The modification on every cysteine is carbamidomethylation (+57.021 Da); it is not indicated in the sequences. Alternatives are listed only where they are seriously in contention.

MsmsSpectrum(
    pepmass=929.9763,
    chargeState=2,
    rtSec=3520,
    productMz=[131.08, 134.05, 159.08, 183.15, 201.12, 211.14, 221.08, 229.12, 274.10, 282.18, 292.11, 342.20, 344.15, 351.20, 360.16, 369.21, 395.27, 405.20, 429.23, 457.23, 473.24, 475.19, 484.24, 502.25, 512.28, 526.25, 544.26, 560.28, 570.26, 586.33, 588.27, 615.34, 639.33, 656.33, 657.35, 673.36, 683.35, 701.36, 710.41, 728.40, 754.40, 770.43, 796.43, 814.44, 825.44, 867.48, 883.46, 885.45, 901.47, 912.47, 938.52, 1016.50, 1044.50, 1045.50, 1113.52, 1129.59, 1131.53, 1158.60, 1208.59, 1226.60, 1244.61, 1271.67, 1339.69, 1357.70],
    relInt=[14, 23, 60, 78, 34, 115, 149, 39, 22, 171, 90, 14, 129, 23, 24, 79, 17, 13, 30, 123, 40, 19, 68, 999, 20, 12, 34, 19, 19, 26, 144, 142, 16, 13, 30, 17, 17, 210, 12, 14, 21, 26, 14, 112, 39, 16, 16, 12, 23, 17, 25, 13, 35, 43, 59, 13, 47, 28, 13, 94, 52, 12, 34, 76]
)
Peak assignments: 131.08 is internal AS-CO; 134.05 is y1; 159.08 is internal AS; 183.15 is internal LP-CO; 201.12 is a2; 211.14 is internal LP; 221.08 is y2; 229.12 is b2; 274.10 is y3-H2O; 282.18 is internal PLA; 292.11 is y3; 342.20 is internal LDL; 344.15 is b3; 360.16 is internal DLM; 369.21 is internal PLAS; 395.27 is internal LPLA; 405.20 is y4; 429.23 is a4; 457.23 is b4; 473.24 is internal LDLM; 484.24 is y5-H2O; 502.25 is y5; 560.28 is a5; 570.26 is b5-H2O; 588.27 is b5; 615.34 is y6; 673.36 is a6; 683.35 is b6-H2O; 701.36 is b6; 710.41 is y7-H2O; 796.43 is b7-H2O; 814.44 is b7; 912.47 is y9-H2O; 1016.50 is a9; 1044.50 is b9; 1045.50 is y10; 1113.52 is b10-H2O; 1131.53 is b10; 1158.60 is y11; 1226.60 is b11-H2O; 1244.61 is b11; 1271.67 is y12; 1339.69 is b12-H2O; 1357.70 is b12
Shortlist:
#1 DLDLMLLDDSLLPLASD (prob. 0.99)
PTMs: none
Precursor error: +5.3 ppm
Cleavages seen: 14 of 16
Neutral mass: 1857.938 Da
Order taken from the database: D1-L2

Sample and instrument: Organism of origin: Homo sapiens. Precursors were fragmented using HCD.